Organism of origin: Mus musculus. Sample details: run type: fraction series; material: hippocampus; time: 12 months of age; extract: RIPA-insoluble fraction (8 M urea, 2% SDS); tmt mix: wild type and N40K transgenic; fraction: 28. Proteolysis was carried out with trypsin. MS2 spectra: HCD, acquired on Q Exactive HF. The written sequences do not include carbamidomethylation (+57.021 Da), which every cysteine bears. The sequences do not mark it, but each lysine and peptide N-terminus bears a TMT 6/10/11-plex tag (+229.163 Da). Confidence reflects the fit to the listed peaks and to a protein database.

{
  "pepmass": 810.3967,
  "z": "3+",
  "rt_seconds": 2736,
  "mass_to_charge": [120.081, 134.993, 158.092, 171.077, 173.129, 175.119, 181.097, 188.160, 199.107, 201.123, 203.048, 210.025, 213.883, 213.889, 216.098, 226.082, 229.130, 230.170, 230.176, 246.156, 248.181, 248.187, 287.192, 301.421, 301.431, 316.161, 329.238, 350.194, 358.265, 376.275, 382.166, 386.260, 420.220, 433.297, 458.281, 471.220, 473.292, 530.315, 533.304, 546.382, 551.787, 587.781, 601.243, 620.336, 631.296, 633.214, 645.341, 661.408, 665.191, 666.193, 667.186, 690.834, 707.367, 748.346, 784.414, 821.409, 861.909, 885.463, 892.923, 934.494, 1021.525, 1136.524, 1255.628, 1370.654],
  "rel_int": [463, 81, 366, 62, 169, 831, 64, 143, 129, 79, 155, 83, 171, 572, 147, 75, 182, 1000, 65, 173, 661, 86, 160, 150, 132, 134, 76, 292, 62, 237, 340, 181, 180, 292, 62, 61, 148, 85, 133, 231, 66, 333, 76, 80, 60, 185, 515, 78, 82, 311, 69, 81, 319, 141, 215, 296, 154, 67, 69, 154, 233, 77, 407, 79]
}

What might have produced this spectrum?
GVSGDREEN(deam)SFSLNSSISSAR, probability 0.99

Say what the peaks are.
| m/z | ion |
|---|---|
| 175.119 | y1 |
| 246.156 | y2 |
| 420.220 | y4 |
| 533.304 | y5 |
| 620.336 | y6 |
| 707.367 | y7 |
| 821.409 | y8 |
| 934.494 | y9 |
| 1021.525 | y10 |
| 1255.628 | y12 |
| 1370.654 | y13 |
| 892.923 | y16^2 |
| 287.192 | b1 |
| 386.260 | b2 |
| 473.292 | b3 |
| 530.315 | b4 |
| 645.341 | b5 |
| 587.781 | b9^2 |
| 631.296 | b10^2 |
| 748.346 | b12^2 |
| 861.909 | b14^2 |
| 158.092 | y1-NH3 |
| 229.130 | y2-NH3 |
| 316.161 | y3-NH3 |
| 784.414 | b6-NH3 |
| 358.265 | a2 |
| 173.129 | internal SL-CO |
| 201.123 | internal SL |
| 120.081 | Imm-F |
| 230.170 | intact tag |

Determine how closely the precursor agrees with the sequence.
From the calculated m/z, 810.3962, an error of +0.6 ppm follows.

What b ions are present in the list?
b1, b2, b3, b4, b5, b9, b10, b12 and b14.

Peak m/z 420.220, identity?
The m/z 420.220 peak is y4, meaning the last 4 residues (SSAR), charge 1+.

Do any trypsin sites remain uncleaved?
The number of missed sites is 1: after R6.